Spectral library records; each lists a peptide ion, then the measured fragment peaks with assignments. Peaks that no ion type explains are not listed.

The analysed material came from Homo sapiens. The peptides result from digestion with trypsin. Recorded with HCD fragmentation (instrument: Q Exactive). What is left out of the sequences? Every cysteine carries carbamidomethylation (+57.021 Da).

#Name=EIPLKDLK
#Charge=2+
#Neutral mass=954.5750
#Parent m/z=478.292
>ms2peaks
129.102 | 5259 y1-H2O;
130.086 | 1660 y1-NH3;
147.112 | 2654 y1;
215.138 | 10000 a2;
225.123 | 653 b2-H2O;
242.185 | 681 y2-H2O;
243.133 | 2040 b2;
260.196 | 4441 y2;
357.230 | 5029 y6^2;
375.223 | 1109 y3;
454.265 | 2512 internal PLKD;
469.289 | 3569 p-H2O^2;
503.317 | 1284 y4;
567.350 | 693 internal PLKDL;
616.403 | 944 y5;
678.384 | 913 b6-H2O;
696.388 | 1120 b6;
713.452 | 7163 y6
END
Posterior probability: 99%

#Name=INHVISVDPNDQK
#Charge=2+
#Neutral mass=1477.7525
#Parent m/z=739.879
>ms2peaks
110.071 | 10000 immonium H;
129.102 | 2620 y1-H2O;
130.086 | 1063 y1-NH3;
147.112 | 1432 y1;
183.112 | 453 internal IS-H2O;
201.123 | 657 internal IS;
209.139 | 2297 internal HV-CO;
212.102 | 1267 internal PN;
228.133 | 449 b2;
237.134 | 1981 internal HV;
252.108 | 1579 internal NH;
257.160 | 1111 y2-H2O;
258.143 | 2094 y2-NH3;
275.171 | 1788 y2;
327.128 | 2255 internal DPN;
347.181 | 1397 b3-H2O;
348.165 | 1878 b3-NH3;
350.217 | 405 internal HVI;
351.176 | 894 internal NHV;
365.192 | 6680 b3;
390.197 | 786 y3;
436.266 | 777 a4;
442.154 | 679 internal DPND;
447.234 | 857 b4-NH3;
455.186 | 668 internal PNDQ;
464.260 | 3487 b4;
504.241 | 390 y4;
577.344 | 1530 b5;
583.280 | 398 y5-H2O;
584.267 | 886 y5-NH3;
601.292 | 7193 y5;
626.317 | 1527 y11^2;
664.376 | 394 b6;
716.317 | 1210 y6;
730.879 | 571 p-H2O^2;
731.371 | 1841 p-NH3^2;
745.440 | 418 b7-H2O;
815.385 | 572 y7;
878.471 | 1633 b8;
902.418 | 2405 y8;
1015.501 | 3893 y9;
1114.566 | 1213 y10;
1204.589 | 540 b11
END
Posterior probability: 99%

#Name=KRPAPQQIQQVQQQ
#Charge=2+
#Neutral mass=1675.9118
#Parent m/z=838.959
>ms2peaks
129.065 | 2042 y1-H2O;
130.050 | 3877 y1-NH3;
147.076 | 7228 y1;
169.097 | 885 internal PA;
226.118 | 2295 internal PQ;
228.134 | 1823 internal QV;
242.149 | 1054 internal QI;
257.123 | 10000 y2-H2O;
258.105 | 5143 y2-NH3;
268.176 | 3884 b2-NH3;
275.135 | 2532 y2;
285.203 | 3212 b2;
354.176 | 3484 internal PQQ;
356.191 | 1346 internal QQV;
370.207 | 936 internal QQI;
385.180 | 3242 y3-H2O;
386.164 | 2081 y3-NH3;
403.194 | 1008 y3;
403.733 | 983 b7^2;
425.299 | 1426 a4;
453.291 | 2569 b4;
522.262 | 953 internal PAPQQ;
524.299 | 1288 b9^2;
579.816 | 935 b10-NH3^2;
588.334 | 1763 b10^2;
629.359 | 1039 b11-NH3^2;
637.866 | 2216 b11^2;
678.397 | 2066 b6;
701.892 | 2276 b12^2;
765.926 | 2327 b13^2;
766.427 | 2538 b13^2 M+1;
806.458 | 2960 b7;
830.447 | 3330 p-NH3^2;
891.552 | 3417 a8;
919.542 | 2695 b8;
1019.608 | 1892 a9;
1047.598 | 3343 b9;
1147.665 | 2654 a10;
1175.662 | 2470 b10;
1246.727 | 5988 a11;
1274.715 | 4264 b11;
1374.796 | 2027 a12;
1402.785 | 2962 b12
END
Posterior probability: 99%